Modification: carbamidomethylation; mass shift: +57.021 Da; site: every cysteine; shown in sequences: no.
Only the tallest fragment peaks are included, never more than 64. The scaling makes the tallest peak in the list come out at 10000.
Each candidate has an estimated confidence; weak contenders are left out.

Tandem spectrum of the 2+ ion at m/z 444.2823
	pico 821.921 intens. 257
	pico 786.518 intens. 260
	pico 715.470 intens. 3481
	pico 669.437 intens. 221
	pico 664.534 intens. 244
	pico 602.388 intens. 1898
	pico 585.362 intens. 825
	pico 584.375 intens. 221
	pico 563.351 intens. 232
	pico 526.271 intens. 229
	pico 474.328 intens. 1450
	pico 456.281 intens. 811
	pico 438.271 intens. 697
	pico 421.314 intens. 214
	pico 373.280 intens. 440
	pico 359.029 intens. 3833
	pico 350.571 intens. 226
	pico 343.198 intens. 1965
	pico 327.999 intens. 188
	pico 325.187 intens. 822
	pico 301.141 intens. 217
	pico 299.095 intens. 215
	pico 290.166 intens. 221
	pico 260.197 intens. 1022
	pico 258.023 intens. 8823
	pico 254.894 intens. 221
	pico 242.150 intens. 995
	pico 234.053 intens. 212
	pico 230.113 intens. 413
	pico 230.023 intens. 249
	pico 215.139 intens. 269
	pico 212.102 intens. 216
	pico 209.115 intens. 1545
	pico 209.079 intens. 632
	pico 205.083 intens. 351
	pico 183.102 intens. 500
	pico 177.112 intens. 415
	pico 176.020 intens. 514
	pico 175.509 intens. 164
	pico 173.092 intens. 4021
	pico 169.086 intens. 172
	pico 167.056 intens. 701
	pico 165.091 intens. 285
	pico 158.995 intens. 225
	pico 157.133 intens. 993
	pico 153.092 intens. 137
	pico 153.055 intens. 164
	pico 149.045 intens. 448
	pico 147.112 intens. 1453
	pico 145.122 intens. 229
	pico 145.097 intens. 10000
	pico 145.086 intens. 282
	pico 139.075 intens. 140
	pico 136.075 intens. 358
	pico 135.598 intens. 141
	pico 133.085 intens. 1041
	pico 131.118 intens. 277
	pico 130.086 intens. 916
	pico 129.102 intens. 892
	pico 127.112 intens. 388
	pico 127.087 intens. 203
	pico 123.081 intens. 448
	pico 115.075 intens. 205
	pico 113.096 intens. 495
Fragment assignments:
mz,ion
147.112,y(1)
260.197,y(2)
373.280,y(3)
474.328,y(4)
602.388,y(5)
715.470,y(6)
173.092,b(2)
129.102,y(1)-18
130.086,y(1)-17
584.375,y(5)-18
585.362,y(5)-17
145.097,a(2)
212.102,int QT-18
215.139,int TI
230.113,int QT
242.150,int IQ
325.187,int IQT-18
343.198,int IQT
456.281,int IQTI
Likeliest peptide: TAIQTILK 99%
Formula: C40H74N10O12
Calculated mass: 886.5488 Da
Mass error: +1.4 ppm
Explained intensity: 53%
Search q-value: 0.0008
Protein: phosphoglucomutase (alpha-D-glucose-1,6-bisphosphate-dependent) (Synpcc7942_0156, Q31RY1)
Organism: Synechococcus elongatus
Measured neutral mass: 886.550 Da
Stretches of unproven order: T1-A2

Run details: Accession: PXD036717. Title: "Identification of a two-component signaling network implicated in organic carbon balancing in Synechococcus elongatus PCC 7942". Sample organism: Synechococcus elongatus PCC 7942 = FACHB-805. Sample conditions: strain: PCC 7942; material: cells; genotype: sucrose export strain (CscB-SPS); extract: streptavidin-enriched biotinylated proteins; comparison: ManS-APEX2 bait versus parent strain without fusion. Peptides were produced with trypsin as the protease. Acquisition instrument: Q Exactive. Fragment peaks have been charge-reduced to 1+ wherever their charge could be determined.